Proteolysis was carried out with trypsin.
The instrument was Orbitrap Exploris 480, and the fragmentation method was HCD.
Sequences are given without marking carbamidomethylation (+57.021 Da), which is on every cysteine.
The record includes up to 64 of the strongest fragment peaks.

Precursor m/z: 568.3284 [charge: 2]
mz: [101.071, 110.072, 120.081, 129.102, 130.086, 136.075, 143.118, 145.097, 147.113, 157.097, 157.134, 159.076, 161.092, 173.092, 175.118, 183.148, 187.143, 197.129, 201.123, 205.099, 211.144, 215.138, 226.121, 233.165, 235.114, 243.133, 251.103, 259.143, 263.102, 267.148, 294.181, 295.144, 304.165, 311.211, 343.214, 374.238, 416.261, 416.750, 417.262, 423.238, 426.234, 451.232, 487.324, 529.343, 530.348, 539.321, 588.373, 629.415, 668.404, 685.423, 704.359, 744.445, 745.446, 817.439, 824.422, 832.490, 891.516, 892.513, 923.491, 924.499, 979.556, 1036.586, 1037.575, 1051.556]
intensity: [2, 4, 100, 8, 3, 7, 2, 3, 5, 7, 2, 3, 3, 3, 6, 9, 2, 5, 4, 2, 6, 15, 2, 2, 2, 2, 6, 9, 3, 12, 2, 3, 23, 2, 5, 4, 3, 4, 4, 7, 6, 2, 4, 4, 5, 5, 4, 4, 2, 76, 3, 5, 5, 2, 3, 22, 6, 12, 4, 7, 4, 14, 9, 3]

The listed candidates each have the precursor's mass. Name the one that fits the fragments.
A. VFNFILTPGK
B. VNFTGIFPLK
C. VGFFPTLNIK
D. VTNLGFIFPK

C, which is VGFFPTLNIK.

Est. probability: 0.99
Assigned peaks:
147.11	y1+
374.24	y3+
487.32	y4+
588.37	y5+
685.42	y6+
343.21	y6++
832.49	y7+
416.75	y7++
979.56	y8+
1036.59	y9+
157.10	b2+
304.17	b3+
451.23	b4+
130.09	y1-NH3+
668.40	y6-NH3+
129.10	a2+
423.24	a4+
187.14	TL-CO internal
197.13	TL-H2O internal
205.10	GF internal
215.14	TL internal
267.15	FF-CO internal
295.14	FF internal
426.23	PTLN internal
539.32	PTLNI internal
120.08	immonium F